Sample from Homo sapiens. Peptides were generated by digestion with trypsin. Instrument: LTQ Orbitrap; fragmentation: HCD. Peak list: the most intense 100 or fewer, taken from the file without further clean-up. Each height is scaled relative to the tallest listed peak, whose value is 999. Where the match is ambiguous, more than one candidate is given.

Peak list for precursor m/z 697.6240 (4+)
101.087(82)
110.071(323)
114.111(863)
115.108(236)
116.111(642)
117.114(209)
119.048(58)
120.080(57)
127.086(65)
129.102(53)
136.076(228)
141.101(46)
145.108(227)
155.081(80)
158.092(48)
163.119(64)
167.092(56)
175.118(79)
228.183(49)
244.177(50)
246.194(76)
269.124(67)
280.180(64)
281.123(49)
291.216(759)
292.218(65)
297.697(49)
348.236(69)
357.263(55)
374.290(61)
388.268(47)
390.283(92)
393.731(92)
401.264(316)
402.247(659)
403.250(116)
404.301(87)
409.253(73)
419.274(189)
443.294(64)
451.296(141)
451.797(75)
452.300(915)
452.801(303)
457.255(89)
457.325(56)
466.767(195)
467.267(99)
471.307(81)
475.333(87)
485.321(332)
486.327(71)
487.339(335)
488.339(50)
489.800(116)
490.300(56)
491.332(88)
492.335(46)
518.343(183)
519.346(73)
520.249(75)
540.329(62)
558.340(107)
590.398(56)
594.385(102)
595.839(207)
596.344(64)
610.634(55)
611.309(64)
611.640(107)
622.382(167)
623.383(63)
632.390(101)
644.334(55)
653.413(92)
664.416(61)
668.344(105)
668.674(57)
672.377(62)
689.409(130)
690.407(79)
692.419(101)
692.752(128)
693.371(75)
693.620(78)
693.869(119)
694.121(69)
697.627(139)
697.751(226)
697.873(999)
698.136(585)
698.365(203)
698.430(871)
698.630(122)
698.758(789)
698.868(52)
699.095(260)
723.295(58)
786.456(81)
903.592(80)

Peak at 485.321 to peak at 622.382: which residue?
Spacing 137.061 -> histidine (H), residue mass 137.059.

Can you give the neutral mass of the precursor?
Take the m/z, subtract 1.00728, multiply what remains by 4, and you get 2786.467 Da.

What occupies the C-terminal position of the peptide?
That is lysine (K).

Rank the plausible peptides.
(itraq4)-VLQHYQESDK(itraq4)GEELGPGNVQK(itraq4)
Assignment confidence: 99%
Could also be: none in contention

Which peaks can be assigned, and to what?
ion	m/z
reporter ion	114.111
y1	291.216
y2-NH3	402.247
reporter ion	116.111
b3	485.321
immonium H	110.071
y2-H2O	401.264
reporter ion	115.108
immonium Y	136.076
tag ion	145.108
reporter ion	117.114
y2	419.274
y3	518.343
b4	622.382
prec(4+)	697.627
y5	689.409
prec-NH3(4+) iso2	693.869
y2-NH3 iso1	403.250
b13(3+) iso1	611.640
y16(3+)	668.344
a4	594.385
y4	632.390
y6(2+)	393.731
b6(2+)	457.255
y6	786.456
y5 iso1	690.407
prec-NH3(4+) iso1	693.620
prec-NH3(4+)	693.371
y3 iso1	519.346
b3 iso1	486.327
prec-NH3(4+) iso3	694.121
PGN internal	269.124
y1 iso1	292.218
b13(3+)	611.309
b4 iso1	623.383
y5-NH3	672.377
y16(3+) iso1	668.674
a3	457.325
b2	357.263
b1	244.177

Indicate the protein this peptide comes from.
Mitochondrial carrier homolog 2 (MTCH2, Q9Y6C9), residues 91 to 111.